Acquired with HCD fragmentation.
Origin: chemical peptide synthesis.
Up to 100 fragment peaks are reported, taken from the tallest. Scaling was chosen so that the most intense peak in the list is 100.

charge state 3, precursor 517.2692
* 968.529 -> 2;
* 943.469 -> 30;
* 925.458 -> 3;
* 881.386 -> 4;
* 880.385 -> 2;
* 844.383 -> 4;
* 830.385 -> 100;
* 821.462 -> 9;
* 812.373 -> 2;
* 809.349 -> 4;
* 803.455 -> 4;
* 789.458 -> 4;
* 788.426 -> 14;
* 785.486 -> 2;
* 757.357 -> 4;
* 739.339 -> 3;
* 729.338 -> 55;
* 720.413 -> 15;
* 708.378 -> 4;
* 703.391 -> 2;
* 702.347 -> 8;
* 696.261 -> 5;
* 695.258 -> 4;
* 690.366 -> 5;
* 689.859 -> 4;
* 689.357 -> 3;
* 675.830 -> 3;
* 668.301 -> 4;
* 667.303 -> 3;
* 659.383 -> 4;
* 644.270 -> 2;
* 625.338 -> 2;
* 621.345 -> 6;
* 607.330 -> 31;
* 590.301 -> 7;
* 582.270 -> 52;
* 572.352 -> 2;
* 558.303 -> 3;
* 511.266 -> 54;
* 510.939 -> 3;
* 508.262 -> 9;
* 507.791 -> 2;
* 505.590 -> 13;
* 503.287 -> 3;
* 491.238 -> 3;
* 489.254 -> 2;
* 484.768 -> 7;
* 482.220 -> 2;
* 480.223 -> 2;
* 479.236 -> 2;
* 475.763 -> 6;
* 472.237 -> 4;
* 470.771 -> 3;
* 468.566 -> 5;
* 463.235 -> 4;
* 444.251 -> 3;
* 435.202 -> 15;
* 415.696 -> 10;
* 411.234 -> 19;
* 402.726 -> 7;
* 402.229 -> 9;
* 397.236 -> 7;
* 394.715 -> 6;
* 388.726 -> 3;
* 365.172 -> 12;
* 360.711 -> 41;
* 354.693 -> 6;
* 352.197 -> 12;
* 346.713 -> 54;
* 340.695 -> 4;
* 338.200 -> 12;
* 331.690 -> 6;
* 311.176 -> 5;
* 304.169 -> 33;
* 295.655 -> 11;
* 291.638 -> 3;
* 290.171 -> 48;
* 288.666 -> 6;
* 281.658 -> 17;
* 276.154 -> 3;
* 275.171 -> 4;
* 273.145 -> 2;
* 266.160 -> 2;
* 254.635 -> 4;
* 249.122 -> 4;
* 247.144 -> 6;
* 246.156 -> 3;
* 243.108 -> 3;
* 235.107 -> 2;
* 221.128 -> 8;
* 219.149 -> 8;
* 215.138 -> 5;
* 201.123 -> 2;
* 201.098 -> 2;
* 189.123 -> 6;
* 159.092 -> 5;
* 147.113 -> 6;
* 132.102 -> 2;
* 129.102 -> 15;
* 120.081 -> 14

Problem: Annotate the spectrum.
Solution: y1 147.113, y2 275.171, y3 435.202, y4 582.270, y4++ 291.638, y5 729.338, y5++ 365.172, y6 830.385, y6++ 415.696, y7 943.469, y7++ 472.237, b2 266.160, b4 508.262, b4++ 254.635, b5 607.330, b5++ 304.169, b6 720.413, b6++ 360.711, b7 821.462, b7++ 411.234, b8 968.529, b8++ 484.768, b9++ 558.303, b11++ 702.347, y1-H2O 129.102, y6-H2O 812.373, y7-H2O 925.458, y7-H2O++ 463.235, b4-NH3 491.238, b5-NH3 590.301, b5-NH3++ 295.655, b6-NH3 703.391, b6-NH3++ 352.197, b7-H2O 803.455, b7-H2O++ 402.229, b7-NH3++ 402.726, b8-H2O++ 475.763, prec-H2O+++ 511.266, int(LT) 215.138, int(TF-CO) 221.128, int(NQ) 243.108, int(TF) 249.122, int(HNQV) 479.236, Imm-F 120.081

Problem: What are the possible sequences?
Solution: KHNQVLTFFC(+57.02)QK (0.99)

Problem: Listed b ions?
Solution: b2, b4, b5, b6, b7, b8, b9 and b11.

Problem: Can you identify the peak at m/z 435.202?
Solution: Assignment for m/z 435.202: y3, i.e. the last 3 residues (CQK), charge 1+.